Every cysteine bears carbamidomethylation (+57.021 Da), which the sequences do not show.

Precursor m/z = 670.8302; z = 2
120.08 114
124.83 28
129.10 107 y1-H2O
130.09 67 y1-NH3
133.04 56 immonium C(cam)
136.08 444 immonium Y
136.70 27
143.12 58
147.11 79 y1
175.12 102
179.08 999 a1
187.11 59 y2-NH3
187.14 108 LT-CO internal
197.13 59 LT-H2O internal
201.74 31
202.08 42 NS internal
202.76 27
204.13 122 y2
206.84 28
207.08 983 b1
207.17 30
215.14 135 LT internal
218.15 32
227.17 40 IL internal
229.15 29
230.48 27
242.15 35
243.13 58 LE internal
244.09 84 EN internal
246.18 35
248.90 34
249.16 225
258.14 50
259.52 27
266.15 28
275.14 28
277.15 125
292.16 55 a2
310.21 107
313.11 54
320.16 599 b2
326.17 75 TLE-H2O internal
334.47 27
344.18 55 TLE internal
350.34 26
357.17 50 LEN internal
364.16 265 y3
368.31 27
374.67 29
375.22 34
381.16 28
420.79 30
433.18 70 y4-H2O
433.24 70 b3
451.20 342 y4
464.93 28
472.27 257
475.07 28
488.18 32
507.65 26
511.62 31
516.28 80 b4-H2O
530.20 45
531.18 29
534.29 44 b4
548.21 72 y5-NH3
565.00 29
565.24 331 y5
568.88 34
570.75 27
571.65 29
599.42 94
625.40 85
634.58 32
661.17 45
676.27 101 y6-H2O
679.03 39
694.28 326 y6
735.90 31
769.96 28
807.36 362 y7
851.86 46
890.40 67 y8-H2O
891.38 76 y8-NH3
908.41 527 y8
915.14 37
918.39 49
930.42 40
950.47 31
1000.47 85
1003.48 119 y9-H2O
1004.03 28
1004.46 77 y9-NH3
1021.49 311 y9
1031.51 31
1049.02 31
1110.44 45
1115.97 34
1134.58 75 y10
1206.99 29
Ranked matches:
* [Carbamyl]-YILTLENSCGK (very high, 99%)
Calculated monoisotopic mass: 1339.6442 Da; Share of listed intensity explained: 72%; Source protein: Titin (TTN, Q8WZ42); Organism: Homo sapiens; Precursor neutral mass: 1339.646 Da; Residues whose order the peaks leave open: none

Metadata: Origin (species): Homo sapiens. Sample conditions: clinical group: histologically normal; time: adult; material: heart; extract: basic reversed-phase peptide fractionation; method: basic reversed-phase fractionation, LTQ Orbitrap Elite; fraction: 23. Enzyme used for proteolysis: trypsin. Fragmentation mode: HCD.